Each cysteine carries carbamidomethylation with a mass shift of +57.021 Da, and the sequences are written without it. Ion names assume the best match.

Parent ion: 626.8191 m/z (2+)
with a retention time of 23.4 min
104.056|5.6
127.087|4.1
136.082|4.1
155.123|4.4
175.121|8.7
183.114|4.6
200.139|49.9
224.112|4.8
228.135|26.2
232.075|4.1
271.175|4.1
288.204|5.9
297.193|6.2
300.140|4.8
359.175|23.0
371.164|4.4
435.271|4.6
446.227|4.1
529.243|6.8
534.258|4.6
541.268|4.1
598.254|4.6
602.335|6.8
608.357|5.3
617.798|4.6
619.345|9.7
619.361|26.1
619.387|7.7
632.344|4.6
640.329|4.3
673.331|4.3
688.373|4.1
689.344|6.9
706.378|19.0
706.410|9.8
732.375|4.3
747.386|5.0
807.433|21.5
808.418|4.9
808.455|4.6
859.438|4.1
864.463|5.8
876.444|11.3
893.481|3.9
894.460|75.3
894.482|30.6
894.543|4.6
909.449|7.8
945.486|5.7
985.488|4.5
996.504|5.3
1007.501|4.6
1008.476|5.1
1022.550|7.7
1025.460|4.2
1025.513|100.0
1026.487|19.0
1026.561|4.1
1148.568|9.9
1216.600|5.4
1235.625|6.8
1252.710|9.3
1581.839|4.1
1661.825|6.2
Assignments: y1 (175.121), y2 (288.204), y3 (435.271), y5 (619.361), y6 (706.378), y7 (807.433), y8 (894.460), y9 (1025.513), b2 (228.135), b3 (359.175), y2-17 (271.175), y5-17 (602.335), y6-18 (688.373), y8-18 (876.444), y9-18 (1007.501), y9-17 (1008.476), b5-18 (529.243), a2 (200.139), immonium M (104.056)
Candidate: NLMSTSPSFIR [firm, 99%]
Modified residues: none; Molecular formula: C54H89N15O17S; Precursor mass error: -3.6 ppm; Intensity explained: 59%; Backbone bonds with an ion: 8 of 10; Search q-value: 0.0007; Observed mass: 1251.624 Da; Order taken from the database: N1-L2, P7-S8

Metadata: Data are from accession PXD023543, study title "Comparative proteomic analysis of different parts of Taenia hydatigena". Sample species: Taenia hydatigena. Protein cleavage by trypsin. These spectra were measured on TripleTOF 5600.